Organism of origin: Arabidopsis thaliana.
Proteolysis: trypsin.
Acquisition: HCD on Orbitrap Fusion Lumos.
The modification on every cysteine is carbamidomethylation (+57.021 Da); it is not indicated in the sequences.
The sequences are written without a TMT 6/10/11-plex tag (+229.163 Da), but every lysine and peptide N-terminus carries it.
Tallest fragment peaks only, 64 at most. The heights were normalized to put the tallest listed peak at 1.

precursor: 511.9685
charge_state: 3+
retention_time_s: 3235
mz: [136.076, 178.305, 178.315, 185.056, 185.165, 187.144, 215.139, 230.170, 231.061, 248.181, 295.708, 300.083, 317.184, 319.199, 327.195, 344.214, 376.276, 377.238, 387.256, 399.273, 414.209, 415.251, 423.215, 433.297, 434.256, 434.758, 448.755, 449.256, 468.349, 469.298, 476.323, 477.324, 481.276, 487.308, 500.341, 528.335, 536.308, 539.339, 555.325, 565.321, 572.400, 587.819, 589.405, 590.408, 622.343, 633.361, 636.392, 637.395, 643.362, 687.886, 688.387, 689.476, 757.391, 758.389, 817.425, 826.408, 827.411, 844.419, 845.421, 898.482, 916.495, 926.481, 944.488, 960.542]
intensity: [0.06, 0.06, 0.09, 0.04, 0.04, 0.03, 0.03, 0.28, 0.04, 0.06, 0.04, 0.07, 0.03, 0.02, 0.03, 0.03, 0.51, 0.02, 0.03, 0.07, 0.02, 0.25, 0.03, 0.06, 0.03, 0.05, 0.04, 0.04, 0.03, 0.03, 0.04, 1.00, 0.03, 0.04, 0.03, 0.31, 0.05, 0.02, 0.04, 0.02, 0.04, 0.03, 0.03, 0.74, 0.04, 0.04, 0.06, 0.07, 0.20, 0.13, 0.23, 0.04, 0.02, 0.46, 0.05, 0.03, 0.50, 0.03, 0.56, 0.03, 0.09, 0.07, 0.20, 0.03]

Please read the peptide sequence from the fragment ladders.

A neutral mass of 1532.884 Da follows from the precursor at m/z 511.9685 with charge 3+.

Series: y; read from: C-terminus; start: water plus a proton (19.018):
y1 376.276: +357.258 = K(+229.16)
y2 477.324: +101.048 = T
y3 590.408: +113.084 = L/I
y4 689.476: +99.068 = V
MH+ minus the last y ion: 844.41 = a gap, not read here

b-ion series, N-terminus onward, starting at 1.007 (a proton):
b ion 344.214: +343.207 = maybe N, or G + G, after taking off the terminal +229.16
b ion 415.251: +71.037 = A
b ion 528.335: +113.084 = L/I
b ion 643.362: +115.027 = D
b ion 758.389: +115.027 = D
b ion 845.421: +87.032 = S
b ion 944.488: +99.067 = V
Gap from the last b ion to MH+ - H2O: 571.39 = a gap, not read here

What the steps support is <gap 343.207>ALDDSVLTK; they leave the rest open. Each L may be isoleucine.

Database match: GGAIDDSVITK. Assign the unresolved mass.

Gap 343.207 -> [TMT6plex]-GG (343.206)
Calculated mass 1532.882 Da; observed 1532.884 Da.

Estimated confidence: very strong
Interpreted peaks: 187.144 (int. IT-CO) | 215.139 (int. IT) | 230.170 (whole tag) | 231.061 (int. DD) | 295.708 (y3++) | 344.214 (b2+) | 376.276 (y1+) | 387.256 (a3+) | 415.251 (b3+) | 477.324 (y2+) | 500.341 (a4+) | 528.335 (b4+) | 572.400 (y3-H2O+) | 590.408 (y3+) | 643.362 (b5+) | 689.476 (y4+) | 758.389 (b6+) | 817.425 (a7+) | 827.411 (b7-H2O+) | 845.421 (b7+) | 916.495 (a8+) | 926.481 (b8-H2O+) | 944.488 (b8+)